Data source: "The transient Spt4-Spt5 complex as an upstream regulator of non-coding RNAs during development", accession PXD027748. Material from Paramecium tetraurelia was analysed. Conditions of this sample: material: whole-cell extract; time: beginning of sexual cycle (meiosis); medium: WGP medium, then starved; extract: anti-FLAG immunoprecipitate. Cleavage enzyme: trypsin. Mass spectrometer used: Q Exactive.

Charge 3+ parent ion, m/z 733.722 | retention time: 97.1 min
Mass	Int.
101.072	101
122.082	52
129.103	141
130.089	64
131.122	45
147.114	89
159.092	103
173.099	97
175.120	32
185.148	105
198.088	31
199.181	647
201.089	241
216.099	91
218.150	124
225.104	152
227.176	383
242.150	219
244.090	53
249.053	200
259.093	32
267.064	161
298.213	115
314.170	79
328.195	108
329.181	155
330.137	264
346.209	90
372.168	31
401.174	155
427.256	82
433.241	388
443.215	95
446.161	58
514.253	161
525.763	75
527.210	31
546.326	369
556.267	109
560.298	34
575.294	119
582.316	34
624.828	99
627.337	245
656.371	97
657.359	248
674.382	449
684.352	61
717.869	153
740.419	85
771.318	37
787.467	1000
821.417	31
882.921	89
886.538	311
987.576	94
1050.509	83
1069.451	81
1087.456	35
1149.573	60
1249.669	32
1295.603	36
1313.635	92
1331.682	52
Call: LIAEEALQDDNTVIQLSQAK
Conf.: 99%
Share of listed intensity explained: 69% | Backbone bonds with an ion: 15 of 19 | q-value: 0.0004 | Neutral mass: 2198.144 Da | Order not shown by the fragments: E5-A6, D9-N11
Peaks accounted for: 101.07 is immonium Q, 129.10 is y_1-H2O, 130.09 is y_1-NH3, 147.11 is y_1, 198.09 is int NT-H2O, 199.18 is a_2, 201.09 is int AE, 216.10 is int NT, 218.15 is y_2, 227.18 is b_2, 242.15 is int LQ, 259.09 is int EE, 298.21 is b_3, 314.17 is int IAE, 328.20 is y_3-H2O, 329.18 is y_3-NH3, 346.21 is y_3, 427.26 is b_4, 433.24 is y_4, 443.22 is int IAEE, 546.33 is y_5, 627.34 is b_6, 656.37 is y_6-H2O, 657.36 is y_6-NH3, 674.38 is y_6, 740.42 is b_7, 787.47 is y_7, 886.54 is y_8, 987.58 is y_9, 1295.60 is b_12-H2O, 1313.64 is b_12, 1331.68 is y_12